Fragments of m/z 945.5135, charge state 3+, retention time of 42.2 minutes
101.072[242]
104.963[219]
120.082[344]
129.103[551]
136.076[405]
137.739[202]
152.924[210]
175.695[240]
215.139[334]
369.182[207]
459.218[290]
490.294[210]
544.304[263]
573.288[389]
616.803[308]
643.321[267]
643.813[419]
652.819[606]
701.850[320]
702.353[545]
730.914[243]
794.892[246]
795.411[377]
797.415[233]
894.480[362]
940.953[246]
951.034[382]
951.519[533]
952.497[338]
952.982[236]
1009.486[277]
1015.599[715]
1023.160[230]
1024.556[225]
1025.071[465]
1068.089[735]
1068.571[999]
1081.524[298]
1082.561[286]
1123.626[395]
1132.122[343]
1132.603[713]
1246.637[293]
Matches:
1. LTEDLQSFLQEATGSAKPGYVTIPIR [90%]
Elemental formula: C127H204N32O41
Calculated monoisotopic mass: 2833.4862 Da
Matched intensity: 28%
Bonds covered: 8 of 25
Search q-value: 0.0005
Protein match: YtxH-like protein (DEACI_0706, A0A8S0XV74)
Residues: 62-87
Organism: Acididesulfobacillus acetoxydans
Annotated peaks:
m/z 101.07: imm Q
m/z 120.08: imm F
m/z 136.08: imm Y
m/z 215.14: b2
m/z 459.22: b4
m/z 894.48: y17++
m/z 951.03: y18++
m/z 1015.60: y9
m/z 1024.56: y19++
m/z 1068.09: y20++
m/z 1132.12: y21++

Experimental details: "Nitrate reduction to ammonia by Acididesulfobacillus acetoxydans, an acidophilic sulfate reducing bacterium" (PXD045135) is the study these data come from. The specimen is from Acididesulfobacillus acetoxydans. The sample: strain: DSM 29876; material: cells; medium: anoxic basal medium with glycerol and yeast extract; time: mid-exponential phase; treatment: nitrate as electron acceptor (20 mM nitrate). Enzyme used for proteolysis: trypsin. Peptides were fragmented with HCD and the spectra were recorded on Orbitrap Exploris 480.